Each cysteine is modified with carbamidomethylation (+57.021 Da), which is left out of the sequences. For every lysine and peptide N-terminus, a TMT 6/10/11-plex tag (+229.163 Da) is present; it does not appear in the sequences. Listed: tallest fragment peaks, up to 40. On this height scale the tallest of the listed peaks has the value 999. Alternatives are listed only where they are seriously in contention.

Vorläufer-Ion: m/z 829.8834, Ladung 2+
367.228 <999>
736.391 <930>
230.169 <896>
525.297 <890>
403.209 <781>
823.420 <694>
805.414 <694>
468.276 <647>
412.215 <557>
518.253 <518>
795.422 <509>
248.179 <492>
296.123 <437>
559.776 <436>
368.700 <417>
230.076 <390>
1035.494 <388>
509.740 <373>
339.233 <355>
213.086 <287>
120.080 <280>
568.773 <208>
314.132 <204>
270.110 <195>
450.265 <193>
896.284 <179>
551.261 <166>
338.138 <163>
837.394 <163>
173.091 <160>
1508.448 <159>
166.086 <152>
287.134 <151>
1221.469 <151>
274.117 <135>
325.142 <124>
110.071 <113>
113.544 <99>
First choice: HTGPNSPDTANDGF
Confidence: near certain
Runners-up: none
Molecular formula: C67[13C]4H104N19[15N]O26; Theoretical neutral mass: 1657.7535 Da; Peptide ends: one end was not made by the enzyme
What each peak is: y1 166.086 | y3 338.138 | b1 367.228 | b2 468.276 | b3 525.297 | b5 736.391 | b6 823.420 | b8 1035.494 | b8^2 518.253 | b9^2 568.773 | b2-18 450.265 | b6-18 805.414 | b8-17^2 509.740 | b9-18^2 559.776 | a1 339.233 | int(TA) 173.091 | int(PD) 213.086 | int(ND) 230.076 | int(TAN) 287.134 | int(PDT-18) 296.123 | int(PDT) 314.132 | immonium H 110.071 | immonium F 120.080 | whole tag 230.169

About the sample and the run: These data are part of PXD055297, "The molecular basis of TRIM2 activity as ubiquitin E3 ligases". Species listed for the study: Homo sapiens and Mus musculus. The sample: method: TMT isobaric labelling, high pH reversed-phase fractionation, nanoLC-MS/MS DDA; fraction: fraction 3. Enzyme: trypsin. The method of fragmentation was HCD.